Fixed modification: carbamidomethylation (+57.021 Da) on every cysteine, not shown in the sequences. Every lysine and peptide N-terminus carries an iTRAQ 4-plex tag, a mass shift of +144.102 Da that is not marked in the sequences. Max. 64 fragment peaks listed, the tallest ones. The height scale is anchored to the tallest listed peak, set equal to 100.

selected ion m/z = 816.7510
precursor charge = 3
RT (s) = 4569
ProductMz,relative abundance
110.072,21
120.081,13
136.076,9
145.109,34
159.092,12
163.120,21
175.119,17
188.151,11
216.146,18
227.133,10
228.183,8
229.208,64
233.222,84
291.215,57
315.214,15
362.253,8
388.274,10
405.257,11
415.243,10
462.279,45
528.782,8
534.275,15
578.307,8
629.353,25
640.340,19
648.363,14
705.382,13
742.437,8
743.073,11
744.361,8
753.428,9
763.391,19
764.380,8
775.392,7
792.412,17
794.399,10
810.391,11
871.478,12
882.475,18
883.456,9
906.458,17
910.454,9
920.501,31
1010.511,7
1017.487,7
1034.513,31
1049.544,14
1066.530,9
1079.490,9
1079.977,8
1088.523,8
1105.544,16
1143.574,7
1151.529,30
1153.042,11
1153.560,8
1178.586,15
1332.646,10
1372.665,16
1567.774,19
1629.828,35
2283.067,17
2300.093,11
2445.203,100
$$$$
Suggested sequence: AVWQLEQGASVAGTNSGWGNK (confidence 90%)
Formula: C102[13C]6H166N30[15N]2O33; Backbone bonds with an ion: 12 of 20; Residues whose order the peaks leave open: W3-Q4, Q7-T14
Identified fragments: 291.215 y1 | 462.279 y3 | 145.109 intact tag | 629.353 b4 | 216.146 b1 | 906.458 y7 | 792.412 y6 | 315.214 b2 | 648.363 y4 | 705.382 y5 | 871.478 b6 | 159.092 imm(W) | 188.151 a1 | 405.257 y2 | 910.454 y17++ | 742.437 b5 | 775.392 y6-NH3

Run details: Organism: Neisseria gonorrhoeae. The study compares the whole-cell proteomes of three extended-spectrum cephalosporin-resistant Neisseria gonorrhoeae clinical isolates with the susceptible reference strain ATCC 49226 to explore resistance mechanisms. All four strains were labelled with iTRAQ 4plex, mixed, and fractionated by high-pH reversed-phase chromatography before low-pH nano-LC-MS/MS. Cells grown 20 h on GC agar, lysed in urea/SDS with sonication, reduced, alkylated, acetone-precipitated, trypsin-digested, iTRAQ 4plex labelled and pooled; high-pH RP fractionation into 12 fractions; nano-LC C18 on Q Exactive. The sample: material: cells; medium: GC agar; time: 20 h growth; extract: whole-cell lysate, tryptic peptides; itraq channels: reference strain ATCC 49226 (114) and three cephalosporin-resistant clinical isolates (115, 116, 117). The digest was prepared with trypsin. MS used: Q Exactive.